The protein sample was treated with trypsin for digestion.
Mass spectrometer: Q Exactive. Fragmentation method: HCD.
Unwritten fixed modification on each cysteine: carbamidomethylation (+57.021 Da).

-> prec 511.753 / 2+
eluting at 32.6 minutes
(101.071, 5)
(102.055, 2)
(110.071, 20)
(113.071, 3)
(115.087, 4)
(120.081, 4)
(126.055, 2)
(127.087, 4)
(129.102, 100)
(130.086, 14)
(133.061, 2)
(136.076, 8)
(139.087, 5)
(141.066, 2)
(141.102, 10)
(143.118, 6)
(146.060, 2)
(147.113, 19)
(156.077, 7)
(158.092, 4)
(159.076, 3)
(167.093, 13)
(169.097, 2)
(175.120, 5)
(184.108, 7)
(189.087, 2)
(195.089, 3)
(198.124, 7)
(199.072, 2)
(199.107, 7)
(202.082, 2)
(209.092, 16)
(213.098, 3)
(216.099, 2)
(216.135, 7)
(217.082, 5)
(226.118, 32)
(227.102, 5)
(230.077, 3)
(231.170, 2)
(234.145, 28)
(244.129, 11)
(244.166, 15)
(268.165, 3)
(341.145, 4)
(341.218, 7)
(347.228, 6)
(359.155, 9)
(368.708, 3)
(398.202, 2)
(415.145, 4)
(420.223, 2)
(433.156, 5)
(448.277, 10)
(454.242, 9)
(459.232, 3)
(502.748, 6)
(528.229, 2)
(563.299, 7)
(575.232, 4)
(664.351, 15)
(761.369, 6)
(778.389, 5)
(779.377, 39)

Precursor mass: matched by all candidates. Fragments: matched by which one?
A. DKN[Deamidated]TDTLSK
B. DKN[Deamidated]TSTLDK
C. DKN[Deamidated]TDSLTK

Answer: A
Number of matched b and y ions: 11 for A, 8 for B and 9 for C.

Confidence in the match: near certain, 99%
Matched peaks: y(1)-H2O 129.102, y(7) 779.377, b(2)-H2O 226.118, y(2) 234.145, y(1) 147.113, y(6) 664.351, y(1)-NH3 130.086, b(2) 244.129, y(4) 448.277, y(8)²⁺ 454.242, b(3) 359.155, a(2) 216.135, y(5) 563.299, y(3) 347.228, precursor-H2O²⁺ 502.748, y(7)-H2O 761.369, internal N[Deamidated]TDT 433.156, internal N[Deamidated]T 217.082, b(2)-NH3 227.102, b(5) 575.232, b(3)-H2O 341.145, internal N[Deamidated]T-CO 189.087, internal N[Deamidated]T-H2O 199.072